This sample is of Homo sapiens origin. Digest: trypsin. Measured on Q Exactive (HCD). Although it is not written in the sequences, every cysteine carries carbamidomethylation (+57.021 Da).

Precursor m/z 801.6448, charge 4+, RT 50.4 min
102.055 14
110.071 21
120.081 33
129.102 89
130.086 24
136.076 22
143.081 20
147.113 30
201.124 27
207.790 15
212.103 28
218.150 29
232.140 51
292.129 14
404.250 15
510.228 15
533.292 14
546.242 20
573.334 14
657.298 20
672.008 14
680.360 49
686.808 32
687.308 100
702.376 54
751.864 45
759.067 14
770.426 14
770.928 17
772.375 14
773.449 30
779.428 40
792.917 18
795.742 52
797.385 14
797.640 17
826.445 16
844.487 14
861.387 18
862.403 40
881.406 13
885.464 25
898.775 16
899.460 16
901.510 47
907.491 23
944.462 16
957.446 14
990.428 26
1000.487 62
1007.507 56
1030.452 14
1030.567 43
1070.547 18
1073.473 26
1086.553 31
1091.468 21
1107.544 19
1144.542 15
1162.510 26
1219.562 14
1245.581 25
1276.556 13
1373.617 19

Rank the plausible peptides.
AAETHFGFETVSEEEKGGKVYQVFESVAK
Assignment confidence: 0.99
Other candidates: -

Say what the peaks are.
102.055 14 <immonium E>
110.071 21 <immonium H>
120.081 33 <immonium F>
129.102 89 <y1-H2O>
130.086 24 <y1-NH3>
136.076 22 <immonium Y>
143.081 20 <b2>
147.113 30 <y1>
201.124 27 <y2-NH3>
207.790 15 <unassigned>
212.103 28 <unassigned>
218.150 29 <y2>
232.140 51 <unassigned>
292.129 14 <unassigned>
404.250 15 <y4>
510.228 15 <b5>
533.292 14 <y5>
546.242 20 <b10^2+>
573.334 14 <unassigned>
657.298 20 <b6>
672.008 14 <y18^3+>
680.360 49 <y6>
686.808 32 <unassigned>
687.308 100 <unassigned>
702.376 54 <unassigned>
751.864 45 <unassigned>
759.067 14 <unassigned>
770.426 14 <y14^2+>
770.928 17 <y14^2+ isotope>
772.375 14 <unassigned>
773.449 30 <unassigned>
779.428 40 <y7>
792.917 18 <unassigned>
795.742 52 <unassigned>
797.385 14 <precursor-NH3^4+>
797.640 17 <precursor-NH3^4+ isotope>
826.445 16 <unassigned>
844.487 14 <unassigned>
861.387 18 <b8>
862.403 40 <unassigned>
881.406 13 <unassigned>
885.464 25 <unassigned>
898.775 16 <y24^3+>
899.460 16 <unassigned>
901.510 47 <unassigned>
907.491 23 <y8>
944.462 16 <y25^3+>
957.446 14 <unassigned>
990.428 26 <b9>
1000.487 62 <unassigned>
1007.507 56 <y18^2+>
1030.452 14 <unassigned>
1030.567 43 <unassigned>
1070.547 18 <y9>
1073.473 26 <b10-H2O>
1086.553 31 <unassigned>
1091.468 21 <b10>
1107.544 19 <unassigned>
1144.542 15 <unassigned>
1162.510 26 <unassigned>
1219.562 14 <unassigned>
1245.581 25 <unassigned>
1276.556 13 <unassigned>
1373.617 19 <unassigned>

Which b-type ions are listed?
b2, b5, b6, b8, b9 and b10.

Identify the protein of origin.
2-methoxy-6-polyprenyl-1,4-benzoquinol methylase, mitochondrial (COQ5, Q5HYK3), residues 49 to 77.

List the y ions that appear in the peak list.
y1, y2, y4, y5, y6, y7, y8, y9, y14, y18, y24 and y25.